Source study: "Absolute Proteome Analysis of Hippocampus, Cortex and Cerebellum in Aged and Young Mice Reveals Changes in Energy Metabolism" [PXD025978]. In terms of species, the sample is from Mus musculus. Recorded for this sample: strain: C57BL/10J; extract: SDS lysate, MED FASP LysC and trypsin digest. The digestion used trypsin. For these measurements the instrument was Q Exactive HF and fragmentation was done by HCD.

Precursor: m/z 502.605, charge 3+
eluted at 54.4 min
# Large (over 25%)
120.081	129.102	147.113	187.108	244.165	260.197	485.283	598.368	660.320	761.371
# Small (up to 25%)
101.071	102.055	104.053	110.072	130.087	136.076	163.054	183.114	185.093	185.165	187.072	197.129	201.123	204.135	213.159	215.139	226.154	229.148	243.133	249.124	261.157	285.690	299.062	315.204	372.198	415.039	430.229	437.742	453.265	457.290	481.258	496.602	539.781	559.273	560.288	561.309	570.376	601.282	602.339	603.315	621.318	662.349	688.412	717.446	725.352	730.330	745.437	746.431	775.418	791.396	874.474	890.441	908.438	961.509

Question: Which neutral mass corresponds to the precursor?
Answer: Subtract 1.00728 from the m/z and multiply the result by 3: 1504.793 Da.

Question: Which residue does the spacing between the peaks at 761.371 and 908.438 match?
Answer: They sit 147.067 apart, and that matches phenylalanine (F) (residue mass 147.068).

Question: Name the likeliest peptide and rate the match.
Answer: SRQLLFTTEDAPK (confidence 0.99)

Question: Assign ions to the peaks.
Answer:
101.071  immonium Q
102.055  immonium E
120.081  immonium F
129.102  y1-H2O
130.087  y1-NH3
147.113  y1
187.072  DA internal
226.154  y2-H2O
244.165  y2
249.124  FT internal
315.204  y3
372.198  b3
430.229  y4
457.290  a4
485.283  b4
496.602  precursor-H2O+++
559.273  y5
570.376  a5
598.368  b5
660.320  y6
717.446  a6
745.437  b6
761.371  y7
908.438  y8

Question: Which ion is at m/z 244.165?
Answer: Peak at m/z 244.165, assigned y2: the last 2 residues (PK), charge 1+.

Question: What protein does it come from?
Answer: Sideroflexin-4 (Sfxn4, Q925N1), residues 41 to 53.